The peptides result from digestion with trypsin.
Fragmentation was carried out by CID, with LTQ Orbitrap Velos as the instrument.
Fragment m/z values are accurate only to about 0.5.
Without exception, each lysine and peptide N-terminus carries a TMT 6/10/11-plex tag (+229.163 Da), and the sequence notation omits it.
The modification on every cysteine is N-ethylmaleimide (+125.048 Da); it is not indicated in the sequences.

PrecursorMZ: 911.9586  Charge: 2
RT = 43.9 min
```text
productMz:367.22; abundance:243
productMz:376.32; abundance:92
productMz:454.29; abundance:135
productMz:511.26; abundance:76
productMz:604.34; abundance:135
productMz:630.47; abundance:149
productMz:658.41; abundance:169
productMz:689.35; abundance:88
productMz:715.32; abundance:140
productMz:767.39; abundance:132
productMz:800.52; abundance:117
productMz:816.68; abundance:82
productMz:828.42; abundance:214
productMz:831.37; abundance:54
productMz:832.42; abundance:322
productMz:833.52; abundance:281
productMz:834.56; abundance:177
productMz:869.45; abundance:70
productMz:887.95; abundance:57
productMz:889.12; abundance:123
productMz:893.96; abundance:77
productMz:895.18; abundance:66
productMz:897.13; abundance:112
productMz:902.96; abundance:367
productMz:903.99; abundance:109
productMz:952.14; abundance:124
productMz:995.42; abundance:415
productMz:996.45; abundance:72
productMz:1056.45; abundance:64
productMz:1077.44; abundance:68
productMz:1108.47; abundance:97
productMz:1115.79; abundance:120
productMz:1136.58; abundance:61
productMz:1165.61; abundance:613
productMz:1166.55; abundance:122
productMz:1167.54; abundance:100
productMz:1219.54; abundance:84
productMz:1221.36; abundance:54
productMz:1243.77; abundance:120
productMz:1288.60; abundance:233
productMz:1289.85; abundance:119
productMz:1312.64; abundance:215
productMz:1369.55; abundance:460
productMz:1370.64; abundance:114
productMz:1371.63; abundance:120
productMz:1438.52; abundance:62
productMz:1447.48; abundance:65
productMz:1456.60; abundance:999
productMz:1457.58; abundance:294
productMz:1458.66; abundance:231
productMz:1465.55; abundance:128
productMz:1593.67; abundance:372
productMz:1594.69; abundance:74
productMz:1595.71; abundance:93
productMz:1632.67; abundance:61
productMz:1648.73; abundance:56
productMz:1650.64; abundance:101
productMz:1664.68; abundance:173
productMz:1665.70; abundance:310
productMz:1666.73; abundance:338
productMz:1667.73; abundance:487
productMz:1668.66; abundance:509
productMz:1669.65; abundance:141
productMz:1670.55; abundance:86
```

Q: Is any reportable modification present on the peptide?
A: No, there is none to report.

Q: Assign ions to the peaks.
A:
ion	m/z
y1 +K	376.32
y2 +C	604.34
y3 +Y	767.39
y4 +C	995.42
y5 +L	1108.47
y6 +G	1165.61
y7 +F	1312.64
y8 +G	1369.55
y9 +S	1456.60
b1 +H	367.22
b2 +S	454.29
b3 +G	511.26
b4 +F	658.41
b5 +G	715.32
b6 +L	828.42
b7 +C	1056.45
b8 +Y	1219.54
b9 +C	1447.48
y9-H2O	1438.52
prec-H2O++	902.96
y4 13C	996.45
y6 13C	1166.55
y8 13C	1370.64
y9 13C	1457.58

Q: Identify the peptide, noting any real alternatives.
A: HSGFGLCYCK (near certain)

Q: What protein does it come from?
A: Flavin-containing monooxygenase 1 (Fmo1, P50285), residues 417 to 426.

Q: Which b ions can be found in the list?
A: b1, b2, b3, b4, b5, b6, b7, b8 and b9.